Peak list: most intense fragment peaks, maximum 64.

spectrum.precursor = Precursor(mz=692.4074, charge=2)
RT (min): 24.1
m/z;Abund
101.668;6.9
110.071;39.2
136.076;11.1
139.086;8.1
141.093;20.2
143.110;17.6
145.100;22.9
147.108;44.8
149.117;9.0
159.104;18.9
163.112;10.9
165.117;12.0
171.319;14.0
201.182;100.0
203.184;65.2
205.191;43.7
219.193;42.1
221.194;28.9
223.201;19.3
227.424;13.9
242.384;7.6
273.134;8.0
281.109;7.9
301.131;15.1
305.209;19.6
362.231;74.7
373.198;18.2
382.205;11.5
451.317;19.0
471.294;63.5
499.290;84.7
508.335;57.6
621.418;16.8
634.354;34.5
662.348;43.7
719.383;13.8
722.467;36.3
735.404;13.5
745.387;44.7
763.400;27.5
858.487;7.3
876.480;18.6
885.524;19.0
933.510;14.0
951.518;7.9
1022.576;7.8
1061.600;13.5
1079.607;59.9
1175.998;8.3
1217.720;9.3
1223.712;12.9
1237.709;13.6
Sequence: [iTRAQ8plex]-GHYTIGK[iTRAQ8plex]
Estimated probability: 0.99
Mods: an iTRAQ 8-plex tag on the N-terminus and an iTRAQ 8-plex tag on K7; Molecular formula: C49[13C]14H102N16[15N]2O16; Calculated monoisotopic mass: 1382.8132 Da; Mass error: -9.3 ppm; Intensity explained: 50%; Cleavages seen: 6 of 6; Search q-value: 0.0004; Residues whose order the peaks leave open: none
Labelled peaks:
b2: 499.290
b1: 362.231
a2: 471.294
y2: 508.335
b4-H2O: 745.387
b3: 662.348
immonium H: 110.071
y4: 722.467
a3: 634.354
b4: 763.400
intact tag: 305.209
y5: 885.524
y1: 451.317
b5: 876.480
b4-H2O++: 373.198
y3: 621.418
b6: 933.510
a4: 735.404
b4++: 382.205
immonium Y: 136.076
y6: 1022.576
b5-H2O: 858.487

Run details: Material from Capra hircus was analysed. Sample conditions: strain: Anhui white goat; material: ovary; itraq mix: prepubertal and pubertal ovaries. The enzyme used for digestion was trypsin. The data come from Q Exactive HF.